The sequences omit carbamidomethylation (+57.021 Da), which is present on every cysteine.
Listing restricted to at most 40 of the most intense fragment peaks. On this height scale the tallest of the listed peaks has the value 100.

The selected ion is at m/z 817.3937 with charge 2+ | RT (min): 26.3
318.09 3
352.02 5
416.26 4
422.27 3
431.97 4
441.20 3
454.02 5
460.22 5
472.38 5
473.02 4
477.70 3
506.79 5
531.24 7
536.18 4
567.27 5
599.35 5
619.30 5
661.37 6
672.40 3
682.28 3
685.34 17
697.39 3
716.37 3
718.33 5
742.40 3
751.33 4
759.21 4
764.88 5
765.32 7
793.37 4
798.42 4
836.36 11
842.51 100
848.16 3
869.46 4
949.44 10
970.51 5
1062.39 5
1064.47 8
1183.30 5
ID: VVEEEVIATKAEDDS
Match confidence: 99%
Could also be: none found
Elemental formula: C68H112N16O30
Theoretical neutral mass: 1632.7730 Da
Cleavages seen: 7 of 14
Termini: one end was not made by the enzyme
Stretches of unproven order: E3-V6, A11-D14
Peaks accounted for: 318.09 -> y3-H2O+ | 536.18 -> y5+ | 685.34 -> b6+ | 718.33 -> y13++ | 764.88 -> b14++ | 765.32 -> y7+ | 798.42 -> b7+ | 836.36 -> y8+ | 869.46 -> b8+ | 949.44 -> y9+ | 970.51 -> b9+

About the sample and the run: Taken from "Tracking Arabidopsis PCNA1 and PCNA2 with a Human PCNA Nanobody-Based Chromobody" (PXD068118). This sample is of Arabidopsis thaliana origin. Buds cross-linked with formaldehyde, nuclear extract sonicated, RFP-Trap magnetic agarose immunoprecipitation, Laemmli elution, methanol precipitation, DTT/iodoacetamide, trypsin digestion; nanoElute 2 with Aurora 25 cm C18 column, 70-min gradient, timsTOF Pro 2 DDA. Conditions of this sample: material: flower buds; genotype: pPCNA1-PCNA1-TagRFP expressing; treatment: pull-down with RFP-Trap; extract: formaldehyde cross-linked RFP-Trap immunoprecipitate. Protein cleavage by trypsin. Mass spectrometer used: timsTOF Pro 2.